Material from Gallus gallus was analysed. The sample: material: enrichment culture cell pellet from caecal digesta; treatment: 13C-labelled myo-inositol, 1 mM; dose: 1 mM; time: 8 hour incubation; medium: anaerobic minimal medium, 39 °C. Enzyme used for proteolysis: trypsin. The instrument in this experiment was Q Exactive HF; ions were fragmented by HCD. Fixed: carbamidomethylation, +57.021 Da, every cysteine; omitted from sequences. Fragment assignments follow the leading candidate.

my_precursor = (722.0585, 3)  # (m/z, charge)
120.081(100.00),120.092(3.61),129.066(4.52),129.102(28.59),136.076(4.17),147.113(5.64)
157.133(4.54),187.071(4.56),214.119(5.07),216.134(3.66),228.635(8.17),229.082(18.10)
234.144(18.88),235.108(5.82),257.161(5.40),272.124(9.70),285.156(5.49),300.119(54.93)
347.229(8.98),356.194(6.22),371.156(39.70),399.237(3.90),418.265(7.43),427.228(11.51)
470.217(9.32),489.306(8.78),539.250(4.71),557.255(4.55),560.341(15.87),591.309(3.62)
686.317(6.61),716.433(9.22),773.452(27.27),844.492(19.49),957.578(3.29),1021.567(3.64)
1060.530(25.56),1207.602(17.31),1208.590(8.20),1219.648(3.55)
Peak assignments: 147.113 (y1+ +K) | 234.144 (y2+ +S) | 347.229 (y3+ +I) | 418.265 (y4+ +A) | 489.306 (y5+ +A) | 560.341 (y6+ +A) | 716.433 (y8+ +GV) | 773.452 (y9+ +G) | 844.492 (y10+ +A) | 957.578 (y11+ +L) | 229.082 (b2+ +[+42.0106]-AD) | 300.119 (b3+ +A) | 371.156 (b4+ +A) | 557.255 (b6+ +VS) | 1060.530 (b10+) | 1207.602 (b11+ +F) | 129.102 (y1-H2O+) | 216.134 (y2-H2O+) | 539.250 (b6-H2O+) | 686.317 (b7-H2O+) | 272.124 (a3+) | 129.066 (internal AG) | 187.071 (internal DA) | 214.119 (internal GGV) | 235.108 (internal SF) | 285.156 (internal AGGV) | 120.081 (imm. F)
Peptide call: [+42.0106]-ADAAVSFLKDFLAGGVAAAISK
Match confidence: very strong
Molecular formula: C99H158N24O30; Mass error: -1.8 ppm; Bond coverage: 15 of 21; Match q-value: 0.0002; Protein: ADP/ATP translocase (SLC25A5, A0A1D5PCU1); Protein positions: 2-23; Order not shown by the fragments: A1-D2, V5-S6, F7-D10, G15-V16